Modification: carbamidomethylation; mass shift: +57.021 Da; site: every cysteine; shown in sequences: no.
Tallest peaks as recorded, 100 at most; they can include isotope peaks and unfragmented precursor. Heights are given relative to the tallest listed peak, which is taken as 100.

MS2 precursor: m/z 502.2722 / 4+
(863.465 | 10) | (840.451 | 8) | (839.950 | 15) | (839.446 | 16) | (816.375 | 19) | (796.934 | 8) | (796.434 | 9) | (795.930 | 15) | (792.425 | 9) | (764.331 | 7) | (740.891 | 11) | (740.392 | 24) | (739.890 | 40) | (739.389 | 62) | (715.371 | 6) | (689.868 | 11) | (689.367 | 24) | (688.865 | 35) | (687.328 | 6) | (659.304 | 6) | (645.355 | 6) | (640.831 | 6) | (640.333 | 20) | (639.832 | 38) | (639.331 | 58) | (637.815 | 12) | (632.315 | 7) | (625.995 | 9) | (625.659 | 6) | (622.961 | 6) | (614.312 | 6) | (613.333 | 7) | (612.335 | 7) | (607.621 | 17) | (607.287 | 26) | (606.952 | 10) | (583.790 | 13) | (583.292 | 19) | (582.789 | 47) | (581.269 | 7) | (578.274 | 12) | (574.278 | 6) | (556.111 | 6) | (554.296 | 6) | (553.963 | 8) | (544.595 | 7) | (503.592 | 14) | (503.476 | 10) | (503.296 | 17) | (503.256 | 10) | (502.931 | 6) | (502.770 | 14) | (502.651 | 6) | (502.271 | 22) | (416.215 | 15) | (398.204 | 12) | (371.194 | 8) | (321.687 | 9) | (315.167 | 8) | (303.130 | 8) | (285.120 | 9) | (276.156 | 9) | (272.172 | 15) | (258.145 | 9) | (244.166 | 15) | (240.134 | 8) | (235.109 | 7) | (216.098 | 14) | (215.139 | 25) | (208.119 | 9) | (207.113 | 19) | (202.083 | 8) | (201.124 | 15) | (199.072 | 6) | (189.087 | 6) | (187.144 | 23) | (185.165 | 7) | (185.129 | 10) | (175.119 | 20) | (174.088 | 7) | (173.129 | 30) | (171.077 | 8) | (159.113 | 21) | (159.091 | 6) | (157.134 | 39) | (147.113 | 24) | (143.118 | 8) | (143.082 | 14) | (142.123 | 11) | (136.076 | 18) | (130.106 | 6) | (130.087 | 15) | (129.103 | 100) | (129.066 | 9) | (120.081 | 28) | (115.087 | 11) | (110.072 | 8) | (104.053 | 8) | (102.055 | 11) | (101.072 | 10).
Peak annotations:
y_1: 147.113
y_2: 276.156
y_9(2+): 582.789
y_10(2+): 639.331
y_11(2+): 688.865
y_12(2+): 739.389
y_13(2+): 795.930
y_14(2+): 839.446
b_2: 215.139
b_4: 416.215
y_1-18: 129.103
y_1-17: 130.087
y_2-18: 258.145
y_9-17(2+): 574.278
b_4-18: 398.204
b_6-18: 612.335
a_2: 187.144
precursor(4+): 502.271
TNS-18 internal: 285.120
TNS internal: 303.130
NSL internal: 315.167
Q immonium: 101.072
E immonium: 102.055
y_1-18 13C: 130.106
y_9(2+) 13C: 583.292
y_9(2+) 13C2: 583.790
y_10(2+) 13C: 639.832
y_10(2+) 13C2: 640.333
y_10(2+) 13C3: 640.831
y_11(2+) 13C: 689.367
y_11(2+) 13C2: 689.868
y_12(2+) 13C: 739.890
y_12(2+) 13C2: 740.392
y_12(2+) 13C3: 740.891
y_13(2+) 13C: 796.434
y_13(2+) 13C2: 796.934
y_14(2+) 13C: 839.950
y_14(2+) 13C2: 840.451
Call: ITNSLTVLCSEKQKQEK
Confidence in the match: 0.99
PTMs: only the fixed ones; Elemental formula: C84H148N24O30S; Protein match: Eukaryotic translation initiation factor 3 subunit J (EIF3J, O75822); Species: Homo sapiens; Measured neutral mass: 2005.060 Da

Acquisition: This one is from Homo sapiens. The sample: strain: K562; material: cytoplasmic fraction; extract: total protein; method: nanoLC-MS/MS Q Exactive Plus, data-dependent; fraction: unfractionated. Cleavage enzyme: trypsin. Frag. method: HCD.